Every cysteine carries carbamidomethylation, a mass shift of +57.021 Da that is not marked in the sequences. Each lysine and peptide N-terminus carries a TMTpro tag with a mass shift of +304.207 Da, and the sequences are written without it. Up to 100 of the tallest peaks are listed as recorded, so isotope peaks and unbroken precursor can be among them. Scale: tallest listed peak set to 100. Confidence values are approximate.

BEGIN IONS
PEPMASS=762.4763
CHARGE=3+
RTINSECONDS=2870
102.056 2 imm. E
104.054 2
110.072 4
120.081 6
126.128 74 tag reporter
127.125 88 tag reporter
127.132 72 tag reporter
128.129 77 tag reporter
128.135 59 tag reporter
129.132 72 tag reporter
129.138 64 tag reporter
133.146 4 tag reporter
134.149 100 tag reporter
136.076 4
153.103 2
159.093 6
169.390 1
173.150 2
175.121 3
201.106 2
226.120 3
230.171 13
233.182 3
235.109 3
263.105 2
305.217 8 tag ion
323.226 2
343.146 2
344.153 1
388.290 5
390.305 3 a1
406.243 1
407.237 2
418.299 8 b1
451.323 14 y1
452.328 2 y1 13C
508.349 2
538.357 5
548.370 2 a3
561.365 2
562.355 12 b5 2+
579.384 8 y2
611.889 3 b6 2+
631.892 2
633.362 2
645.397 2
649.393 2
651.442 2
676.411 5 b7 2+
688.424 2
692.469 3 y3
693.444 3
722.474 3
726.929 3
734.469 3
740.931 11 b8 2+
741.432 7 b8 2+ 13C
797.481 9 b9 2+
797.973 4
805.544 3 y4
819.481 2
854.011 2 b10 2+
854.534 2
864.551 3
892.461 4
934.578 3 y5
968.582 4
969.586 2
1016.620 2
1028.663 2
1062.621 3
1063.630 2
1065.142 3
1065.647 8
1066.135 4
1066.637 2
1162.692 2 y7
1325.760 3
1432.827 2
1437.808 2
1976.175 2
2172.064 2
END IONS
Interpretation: LSAKDVEELIQK - high, 90%
Modifications: only the fixed ones | Bonds covered: 8 of 11 | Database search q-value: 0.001 | Source protein: Isoform 7 of PALM2-AKAP2 fusion protein (Pakap, O54931-7) | Organism: Mus musculus | Residues whose order the peaks leave open: S2-D5

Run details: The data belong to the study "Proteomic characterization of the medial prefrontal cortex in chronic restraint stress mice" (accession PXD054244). This one is from Mus musculus. Sample conditions: material: medial prefrontal cortex. Peptides were produced with trypsin as the protease. The experiment used Orbitrap Fusion Lumos as its mass spectrometer.